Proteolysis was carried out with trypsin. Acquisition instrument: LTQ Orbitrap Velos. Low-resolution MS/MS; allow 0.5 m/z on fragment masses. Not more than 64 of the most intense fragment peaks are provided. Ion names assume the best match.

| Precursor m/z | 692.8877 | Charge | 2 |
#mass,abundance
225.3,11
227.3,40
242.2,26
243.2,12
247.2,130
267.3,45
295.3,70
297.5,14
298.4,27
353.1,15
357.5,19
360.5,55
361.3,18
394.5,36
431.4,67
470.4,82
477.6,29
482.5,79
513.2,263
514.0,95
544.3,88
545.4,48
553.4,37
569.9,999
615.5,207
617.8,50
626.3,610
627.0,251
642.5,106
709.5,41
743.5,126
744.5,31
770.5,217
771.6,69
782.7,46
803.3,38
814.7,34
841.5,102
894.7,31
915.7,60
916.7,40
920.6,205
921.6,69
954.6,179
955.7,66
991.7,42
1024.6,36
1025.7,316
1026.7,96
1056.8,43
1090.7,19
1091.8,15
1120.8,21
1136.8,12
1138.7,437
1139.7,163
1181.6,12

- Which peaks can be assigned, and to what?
  225.3: b2-NH3, 242.2: b2, 247.2: y2, 360.5: y3, 361.3: y3 M+1, 431.4: y4, 470.4: b4, 544.3: y5, 553.4: b5-H2O, 615.5: y6, 642.5: b6, 743.5: y7, 744.5: y7 M+1, 770.5: b7, 771.6: b7 M+1, 814.7: y8, 841.5: b8, 915.7: y9, 916.7: y9 M+1, 954.6: b9, 955.7: b9 M+1, 1025.7: b10, 1026.7: b10 M+1, 1120.8: b11-H2O, 1138.7: b11, 1139.7: b11 M+1

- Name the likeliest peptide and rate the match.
  IQEVTAQALALLD 0.99

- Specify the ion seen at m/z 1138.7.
  Identity of m/z 1138.7: b11 - the first 11 residues (IQEVTAQALAL), charge 1+.

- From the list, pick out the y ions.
  y2, y3, y4, y5, y6, y7, y8 and y9.